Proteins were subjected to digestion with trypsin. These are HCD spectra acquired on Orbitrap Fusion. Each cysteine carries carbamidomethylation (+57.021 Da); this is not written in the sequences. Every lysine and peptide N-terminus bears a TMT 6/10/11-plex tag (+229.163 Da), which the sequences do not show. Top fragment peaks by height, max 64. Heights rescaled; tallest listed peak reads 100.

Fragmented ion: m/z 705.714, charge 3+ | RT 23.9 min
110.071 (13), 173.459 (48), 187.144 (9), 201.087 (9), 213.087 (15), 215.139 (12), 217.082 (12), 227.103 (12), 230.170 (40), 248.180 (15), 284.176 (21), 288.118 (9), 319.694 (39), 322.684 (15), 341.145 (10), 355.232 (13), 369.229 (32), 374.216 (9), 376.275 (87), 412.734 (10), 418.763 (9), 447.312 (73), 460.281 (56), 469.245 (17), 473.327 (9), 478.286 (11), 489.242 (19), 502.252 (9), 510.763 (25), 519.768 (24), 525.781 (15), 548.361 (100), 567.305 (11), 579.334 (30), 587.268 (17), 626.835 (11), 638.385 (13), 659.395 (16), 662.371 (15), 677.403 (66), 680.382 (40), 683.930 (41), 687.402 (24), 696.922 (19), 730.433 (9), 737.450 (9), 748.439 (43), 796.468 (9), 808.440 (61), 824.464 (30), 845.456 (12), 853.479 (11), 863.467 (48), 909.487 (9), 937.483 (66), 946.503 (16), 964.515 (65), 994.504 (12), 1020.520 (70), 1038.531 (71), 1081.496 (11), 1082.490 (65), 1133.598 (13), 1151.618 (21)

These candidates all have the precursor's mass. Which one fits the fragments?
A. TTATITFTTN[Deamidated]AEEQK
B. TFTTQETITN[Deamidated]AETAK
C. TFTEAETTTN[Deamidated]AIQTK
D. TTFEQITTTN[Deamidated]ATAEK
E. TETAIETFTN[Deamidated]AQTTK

B.

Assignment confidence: confident
Ions assigned:
y1 376.28
y2 447.31
y3 548.36
y4 677.40
y5 748.44
y6 863.47
y7 964.52
b2 478.29
b3 579.33
b4 680.38
b5 808.44
b6 937.48
b7 1038.53
b8 1151.62
y4-H2O 659.40
y5-H2O 730.43
y6-H2O 845.46
y7-H2O 946.50
b4-H2O 662.37
b7-H2O 1020.52
b8-H2O 1133.60
a6 909.49
internal-TI-CO 187.14
internal-AE 201.09
internal-TI 215.14
internal-TN[Deamidated] 217.08
internal-TN[Deamidated]A 288.12
whole tag 230.17